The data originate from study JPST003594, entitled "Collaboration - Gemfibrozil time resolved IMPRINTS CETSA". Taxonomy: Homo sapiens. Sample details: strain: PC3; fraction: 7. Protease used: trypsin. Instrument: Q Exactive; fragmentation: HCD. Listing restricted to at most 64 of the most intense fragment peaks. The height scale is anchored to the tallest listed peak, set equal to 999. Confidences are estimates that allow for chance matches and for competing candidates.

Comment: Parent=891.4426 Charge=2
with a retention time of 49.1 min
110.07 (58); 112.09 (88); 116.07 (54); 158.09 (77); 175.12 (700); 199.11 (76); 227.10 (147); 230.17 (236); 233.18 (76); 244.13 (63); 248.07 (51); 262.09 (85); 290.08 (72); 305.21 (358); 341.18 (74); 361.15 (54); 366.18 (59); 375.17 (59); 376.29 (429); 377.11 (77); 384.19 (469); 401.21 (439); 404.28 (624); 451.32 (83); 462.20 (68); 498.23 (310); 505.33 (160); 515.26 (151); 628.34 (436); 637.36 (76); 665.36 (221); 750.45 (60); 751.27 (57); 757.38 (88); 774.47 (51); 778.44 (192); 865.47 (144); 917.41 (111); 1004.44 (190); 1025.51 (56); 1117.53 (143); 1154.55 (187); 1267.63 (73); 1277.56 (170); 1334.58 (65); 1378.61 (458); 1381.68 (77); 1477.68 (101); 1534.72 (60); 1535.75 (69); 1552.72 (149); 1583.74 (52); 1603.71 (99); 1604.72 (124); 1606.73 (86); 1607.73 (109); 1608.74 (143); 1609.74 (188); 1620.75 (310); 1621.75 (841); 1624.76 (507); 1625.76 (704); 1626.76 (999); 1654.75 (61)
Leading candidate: [TMTpro]-VTC[Carbamidomethyl]LSC[Carbamidomethyl]ELNPER (99%)
Chemical formula: C67[13C]7H125N19[15N]2O25S2; Precursor error: -3.7 ppm; Matched intensity: 57%; Bond coverage: 10 of 11; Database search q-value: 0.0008; Protein match: Dipeptidyl peptidase 4 (DPP4, P27487); Protein positions: 442-453
Assignments:
* 175.12 = y1
* 401.21 = y3
* 515.26 = y4
* 628.34 = y5
* 757.38 = y6
* 917.41 = y7
* 1004.44 = y8
* 1117.53 = y9
* 1277.56 = y10
* 1378.61 = y11
* 404.28 = b1
* 505.33 = b2
* 665.36 = b3
* 778.44 = b4
* 865.47 = b5
* 1025.51 = b6
* 1154.55 = b7
* 1267.63 = b8
* 1381.68 = b9
* 158.09 = y1-NH3
* 384.19 = y3-NH3
* 498.23 = y4-NH3
* 376.29 = a1
* 637.36 = a3
* 750.45 = a4
* 199.11 = PE-CO internal
* 227.10 = PE internal
* 248.07 = SC[Carbamidomethyl] internal
* 262.09 = TC[Carbamidomethyl] internal
* 290.08 = C[Carbamidomethyl]E internal
* 361.15 = C[Carbamidomethyl]LS internal
* 375.17 = TC[Carbamidomethyl]L internal
* 377.11 = SC[Carbamidomethyl]E internal
* 462.20 = TC[Carbamidomethyl]LS internal
* 112.09 = Imm-R-NH3
* 305.21 = intact tag